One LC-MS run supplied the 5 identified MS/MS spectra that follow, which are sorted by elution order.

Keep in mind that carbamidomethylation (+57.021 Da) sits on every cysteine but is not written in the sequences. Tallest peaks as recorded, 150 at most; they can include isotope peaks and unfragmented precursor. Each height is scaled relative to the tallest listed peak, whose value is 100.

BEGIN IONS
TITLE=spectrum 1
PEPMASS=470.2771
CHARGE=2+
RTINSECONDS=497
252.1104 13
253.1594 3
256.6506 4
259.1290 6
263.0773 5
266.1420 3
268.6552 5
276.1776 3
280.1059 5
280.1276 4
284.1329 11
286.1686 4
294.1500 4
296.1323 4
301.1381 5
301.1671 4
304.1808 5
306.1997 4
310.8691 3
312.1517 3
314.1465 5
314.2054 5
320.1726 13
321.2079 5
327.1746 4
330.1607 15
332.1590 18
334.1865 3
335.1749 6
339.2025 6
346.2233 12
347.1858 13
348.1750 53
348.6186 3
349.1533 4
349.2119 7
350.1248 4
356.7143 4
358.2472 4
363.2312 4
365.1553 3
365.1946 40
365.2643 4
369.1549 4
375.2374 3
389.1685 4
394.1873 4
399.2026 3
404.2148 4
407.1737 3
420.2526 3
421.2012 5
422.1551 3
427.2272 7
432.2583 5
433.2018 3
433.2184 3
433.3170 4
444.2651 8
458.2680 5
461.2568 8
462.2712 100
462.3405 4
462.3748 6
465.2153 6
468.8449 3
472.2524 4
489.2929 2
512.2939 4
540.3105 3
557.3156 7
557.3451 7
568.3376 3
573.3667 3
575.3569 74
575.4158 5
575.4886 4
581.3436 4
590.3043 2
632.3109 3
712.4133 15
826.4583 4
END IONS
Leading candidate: INHLLSSR, fairly confident, 90%
Theoretical neutral mass: 938.5298 Da
Organism: Hordeum vulgare
Labelled peaks: int NH (252.1104) | y3-NH3 (332.1590) | b3-H2O (347.1858) | b3-NH3 (348.1750) | y6²⁺ (356.7143) | b3 (365.1946) | y4-H2O (444.2651) | b4-NH3 (461.2568) | y4 (462.2712) | y5-H2O (557.3451) | y5 (575.3569) | y6 (712.4133) | y7 (826.4583)

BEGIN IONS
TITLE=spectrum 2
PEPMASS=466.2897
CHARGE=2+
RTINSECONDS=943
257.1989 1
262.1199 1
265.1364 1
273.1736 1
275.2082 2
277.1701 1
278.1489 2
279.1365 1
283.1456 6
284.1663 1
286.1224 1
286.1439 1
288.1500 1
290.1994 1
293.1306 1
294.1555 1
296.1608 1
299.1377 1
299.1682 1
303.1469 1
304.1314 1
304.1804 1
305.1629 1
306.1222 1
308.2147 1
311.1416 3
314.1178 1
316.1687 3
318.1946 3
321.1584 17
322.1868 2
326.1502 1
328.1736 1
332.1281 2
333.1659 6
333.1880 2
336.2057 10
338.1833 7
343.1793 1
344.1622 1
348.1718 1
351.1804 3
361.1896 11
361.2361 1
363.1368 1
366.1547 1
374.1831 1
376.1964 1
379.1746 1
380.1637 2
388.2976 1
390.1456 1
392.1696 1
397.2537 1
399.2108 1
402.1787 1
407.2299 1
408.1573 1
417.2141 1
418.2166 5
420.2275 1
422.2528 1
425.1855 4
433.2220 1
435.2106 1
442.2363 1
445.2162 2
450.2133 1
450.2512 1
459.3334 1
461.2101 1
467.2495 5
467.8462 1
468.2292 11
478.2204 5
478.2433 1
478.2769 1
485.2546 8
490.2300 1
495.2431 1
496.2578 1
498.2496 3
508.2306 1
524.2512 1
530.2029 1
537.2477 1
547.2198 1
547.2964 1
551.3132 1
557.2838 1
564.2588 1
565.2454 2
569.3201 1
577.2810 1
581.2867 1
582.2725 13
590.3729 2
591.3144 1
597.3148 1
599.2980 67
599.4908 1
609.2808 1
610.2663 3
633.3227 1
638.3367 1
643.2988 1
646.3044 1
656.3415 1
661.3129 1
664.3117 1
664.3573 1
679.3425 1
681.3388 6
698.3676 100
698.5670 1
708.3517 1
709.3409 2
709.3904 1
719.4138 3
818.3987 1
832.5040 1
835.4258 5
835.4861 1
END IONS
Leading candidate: VLEMALKK, fairly confident, 90%
Theoretical neutral mass: 930.5572 Da
Organism: Hordeum vulgare
Labelled peaks: y2-H2O (257.1989) | y2 (275.2082) | y3 (388.2976) | y4 (459.3334) | y5 (590.3729) | y6 (719.4138) | y7 (832.5040)

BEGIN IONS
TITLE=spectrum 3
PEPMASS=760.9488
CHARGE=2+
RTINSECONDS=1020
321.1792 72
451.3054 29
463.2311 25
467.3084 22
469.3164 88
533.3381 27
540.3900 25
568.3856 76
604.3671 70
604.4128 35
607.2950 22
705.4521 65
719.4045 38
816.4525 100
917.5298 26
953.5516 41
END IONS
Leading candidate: VLKQVHPDIGISSK, fairly confident, 90%
Theoretical neutral mass: 1519.8722 Da
Labelled peaks: y3 (321.1792) | b4-H2O (451.3054) | int HPDI (463.2311) | b4 (469.3164) | a5 (540.3900) | b5 (568.3856) | y6 (604.3671) | b6 (705.4521) | y7 (719.4045) | y8 (816.4525) | b8 (917.5298)

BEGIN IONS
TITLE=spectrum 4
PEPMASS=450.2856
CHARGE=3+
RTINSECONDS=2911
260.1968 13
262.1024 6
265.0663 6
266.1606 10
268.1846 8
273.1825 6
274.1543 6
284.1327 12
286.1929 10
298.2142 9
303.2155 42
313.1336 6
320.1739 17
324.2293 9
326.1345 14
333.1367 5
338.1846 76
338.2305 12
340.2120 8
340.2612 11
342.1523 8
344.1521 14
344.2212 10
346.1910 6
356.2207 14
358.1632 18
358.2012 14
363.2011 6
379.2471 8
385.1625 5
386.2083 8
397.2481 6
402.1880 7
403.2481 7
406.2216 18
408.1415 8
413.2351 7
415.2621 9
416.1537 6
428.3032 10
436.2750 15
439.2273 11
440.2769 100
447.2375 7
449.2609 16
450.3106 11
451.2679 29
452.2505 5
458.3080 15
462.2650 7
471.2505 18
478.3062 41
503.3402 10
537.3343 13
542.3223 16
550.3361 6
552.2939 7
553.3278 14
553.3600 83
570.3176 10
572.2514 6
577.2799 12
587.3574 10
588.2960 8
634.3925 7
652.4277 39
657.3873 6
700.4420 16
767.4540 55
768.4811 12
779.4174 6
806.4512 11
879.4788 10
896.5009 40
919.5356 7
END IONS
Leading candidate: LLLLEDVLHKR, confident, 99%
Theoretical neutral mass: 1347.8238 Da
Organism: Hordeum vulgare
Labelled peaks: y2-NH3 (286.1929) | y2 (303.2155) | b3 (340.2612) | int LLE (356.2207) | int LED (358.1632) | int LHK (379.2471) | y3 (440.2769) | int LLED (471.2505) | y9-NH3²⁺ (553.3278) | y4 (553.3600) | y5 (652.4277) | y6 (767.4540) | y7-NH3 (879.4788) | y7 (896.5009)

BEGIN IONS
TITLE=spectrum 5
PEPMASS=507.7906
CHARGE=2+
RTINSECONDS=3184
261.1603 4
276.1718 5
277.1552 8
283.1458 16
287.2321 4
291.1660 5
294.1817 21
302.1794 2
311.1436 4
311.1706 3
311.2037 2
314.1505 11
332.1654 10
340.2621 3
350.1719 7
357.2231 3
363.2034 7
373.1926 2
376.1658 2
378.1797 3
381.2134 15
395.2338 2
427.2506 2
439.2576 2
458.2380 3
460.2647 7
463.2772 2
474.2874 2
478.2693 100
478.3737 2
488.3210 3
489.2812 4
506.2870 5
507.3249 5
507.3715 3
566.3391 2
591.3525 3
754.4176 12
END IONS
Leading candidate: LFYIPSFK, confident, 99%
Theoretical neutral mass: 1013.5586 Da
Labelled peaks: b2 (261.1603) | y2-H2O (276.1718) | y2-NH3 (277.1552) | y2 (294.1817) | y3-H2O (363.2034) | y3 (381.2134) | y4 (478.2693) | y5 (591.3525) | y6 (754.4176)

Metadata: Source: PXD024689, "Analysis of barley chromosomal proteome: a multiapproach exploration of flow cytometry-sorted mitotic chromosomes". The specimen is from Hordeum vulgare. Recorded for this sample: strain: Morex. Digested with trypsin. Spectra were acquired on maXis.